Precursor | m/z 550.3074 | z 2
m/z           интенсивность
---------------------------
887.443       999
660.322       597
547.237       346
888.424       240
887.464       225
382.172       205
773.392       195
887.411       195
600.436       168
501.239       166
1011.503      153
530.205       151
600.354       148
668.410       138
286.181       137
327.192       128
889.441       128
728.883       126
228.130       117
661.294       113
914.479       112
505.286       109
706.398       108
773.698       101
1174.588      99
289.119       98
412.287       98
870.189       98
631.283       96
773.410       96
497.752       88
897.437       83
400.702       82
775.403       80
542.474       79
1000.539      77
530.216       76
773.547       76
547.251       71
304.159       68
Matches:
  VINLINEER (confidence 0.99)
Modified residues: none | Formula: C47H82N14O16 | Theoretical neutral mass: 1098.6033 Da | Cleavages seen: 6 of 8 | Precursor neutral mass: 1098.600 Da | Residues the ladder does not order: N6-E7, E8-R9
Labelled peaks:
  304.159 y2
  530.216 y4-NH3
  547.251 y4
  660.322 y5
  773.410 y6
  887.464 y7
  1000.539 y8

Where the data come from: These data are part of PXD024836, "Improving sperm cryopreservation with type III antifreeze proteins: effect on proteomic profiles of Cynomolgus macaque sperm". Sample conditions: organism: Macaca fascicularis; material: sperm. The proteins underwent trypsin digestion. The experiment used timsTOF Pro as its mass spectrometer.